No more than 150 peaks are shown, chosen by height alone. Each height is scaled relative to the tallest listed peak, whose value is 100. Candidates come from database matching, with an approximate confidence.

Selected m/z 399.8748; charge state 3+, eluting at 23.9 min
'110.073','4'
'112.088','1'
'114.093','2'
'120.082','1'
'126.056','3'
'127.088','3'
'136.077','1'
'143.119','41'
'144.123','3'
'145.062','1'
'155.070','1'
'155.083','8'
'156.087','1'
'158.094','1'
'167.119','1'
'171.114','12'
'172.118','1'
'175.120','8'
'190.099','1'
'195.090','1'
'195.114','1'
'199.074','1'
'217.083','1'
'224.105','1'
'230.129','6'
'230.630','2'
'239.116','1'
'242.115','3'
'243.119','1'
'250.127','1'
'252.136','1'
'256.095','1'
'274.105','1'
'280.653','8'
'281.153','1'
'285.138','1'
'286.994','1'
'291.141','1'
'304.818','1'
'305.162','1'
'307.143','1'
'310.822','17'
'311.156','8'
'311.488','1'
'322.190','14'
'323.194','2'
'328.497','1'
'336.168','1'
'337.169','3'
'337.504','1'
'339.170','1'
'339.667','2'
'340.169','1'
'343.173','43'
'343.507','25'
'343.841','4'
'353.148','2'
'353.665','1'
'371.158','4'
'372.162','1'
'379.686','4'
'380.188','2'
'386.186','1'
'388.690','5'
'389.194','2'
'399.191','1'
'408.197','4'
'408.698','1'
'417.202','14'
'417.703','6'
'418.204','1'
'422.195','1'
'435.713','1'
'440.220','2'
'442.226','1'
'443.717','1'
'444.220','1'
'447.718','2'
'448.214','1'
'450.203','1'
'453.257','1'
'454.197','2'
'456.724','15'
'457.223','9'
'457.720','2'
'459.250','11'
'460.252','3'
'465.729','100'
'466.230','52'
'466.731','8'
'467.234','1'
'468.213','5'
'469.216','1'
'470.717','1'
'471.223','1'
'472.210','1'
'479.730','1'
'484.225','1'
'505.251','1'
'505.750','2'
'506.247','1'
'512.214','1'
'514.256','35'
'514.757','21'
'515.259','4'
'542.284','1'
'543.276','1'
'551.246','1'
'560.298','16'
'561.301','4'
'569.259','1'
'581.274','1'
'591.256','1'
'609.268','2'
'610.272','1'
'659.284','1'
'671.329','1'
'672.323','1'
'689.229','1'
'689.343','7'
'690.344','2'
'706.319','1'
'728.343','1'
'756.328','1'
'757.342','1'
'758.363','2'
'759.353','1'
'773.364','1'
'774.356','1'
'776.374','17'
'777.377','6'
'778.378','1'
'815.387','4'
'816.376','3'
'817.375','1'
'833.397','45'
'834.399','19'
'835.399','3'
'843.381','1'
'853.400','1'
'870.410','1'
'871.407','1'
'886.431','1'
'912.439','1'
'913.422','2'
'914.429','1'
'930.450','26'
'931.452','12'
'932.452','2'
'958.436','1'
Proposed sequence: AVPPGSETHFR (confidence 0.99)
PTMs: none; Elemental formula: C53H80N16O16; Calculated mass: 1196.5938 Da; Error: +7.3 ppm; Explained intensity: 93%; Bonds covered: 9 of 10; From protein: BolA-like protein 1 (BOLA1, Q9Y3E2); Precursor neutral mass: 1196.603 Da
Ion assignments: 465.73 (y8^2+) | 466.23 (y8^2+ M+1) | 833.40 (y7) | 343.17 (y9^3+) | 143.12 (a2) | 514.26 (y9^2+) | 930.45 (y8) | 343.51 (y9^3+ M+1) | 514.76 (y9^2+ M+1) | 834.40 (y7 M+1) | 776.37 (y6) | 310.82 (y8^3+) | 560.30 (y4) | 456.72 (y8-H2O^2+) | 322.19 (y2) | 417.20 (y7^2+) | 931.45 (y8 M+1) | 171.11 (b2) | 459.25 (y3) | 457.22 (y8-H2O^2+ M+1) | 466.73 (y8^2+ M+2) | 155.08 (internal PG) | 175.12 (y1) | 280.65 (y4^2+) | 311.16 (y8^3+ M+1) | 689.34 (y5) | 777.38 (y6 M+1) | 417.70 (y7^2+ M+1) | 230.13 (y3^2+) | 388.69 (y6^2+) | 468.21 (internal PPGSE) | 110.07 (imm. H) | 379.69 (y6-H2O^2+) | 343.84 (y9^3+ M+2) | 515.26 (y9^2+ M+2) | 561.30 (y4 M+1) | 815.39 (y7-H2O) | 371.16 (internal PGSE) | 408.20 (y7-H2O^2+) | 835.40 (y7 M+2) | 242.12 (internal PGS) | 127.09 (internal PG-CO) | 816.38 (y7-NH3) | 460.25 (y3 M+1) | 144.12 (a2 M+1) | 609.27 (internal PGSETH) | 932.45 (y8 M+2) | 323.19 (y2 M+1) | 690.34 (y5 M+1) | 389.19 (y6^2+ M+1) | 380.19 (y6-H2O^2+ M+1) | 758.36 (y6-H2O) | 230.63 (y3^2+ M+1) | 913.42 (y8-NH3) | 311.49 (y8^3+ M+2) | 195.11 (internal PP) | 569.26 (internal PPGSET) | 442.23 (y3-NH3) | 336.17 (y5-H2O^2+) | 281.15 (y4^2+ M+1) | 339.17 (internal PPGS) | 912.44 (y8-H2O) | 408.70 (y7-H2O^2+ M+1) | 167.12 (internal PP-CO) | 778.38 (y6 M+2) | 505.25 (y9-H2O^2+) | 817.38 (y7-NH3 M+1) | 469.22 (internal PPGSE M+1) | 120.08 (imm. F) | 418.20 (y7^2+ M+2) | 239.12 (internal TH) | 472.21 (internal PGSET) | 914.43 (y8-NH3 M+1) | 224.11 (internal PGS-H2O) | 305.16 (y2-NH3) | 671.33 (y5-H2O) | 543.28 (y4-NH3) | 610.27 (internal PGSETH M+1) | 372.16 (internal PGSE M+1) | 256.10 (internal GSE-H2O) | 217.08 (internal SE) | 199.07 (internal SE-H2O) | 252.14 (internal PPG) | 158.09 (y1-NH3) | 112.09 (imm. R-NH3) | 172.12 (b2 M+1) | 386.19 (internal THF) | 274.11 (internal GSE) | 542.28 (y4-H2O) | 243.12 (internal PGS M+1) | 759.35 (y6-NH3) | 285.14 (internal HF) | 467.23 (y8^2+ M+3) | 145.06 (internal GS) | 156.09 (internal PG M+1)

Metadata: The sample is from Homo sapiens. Fragmentation method: HCD.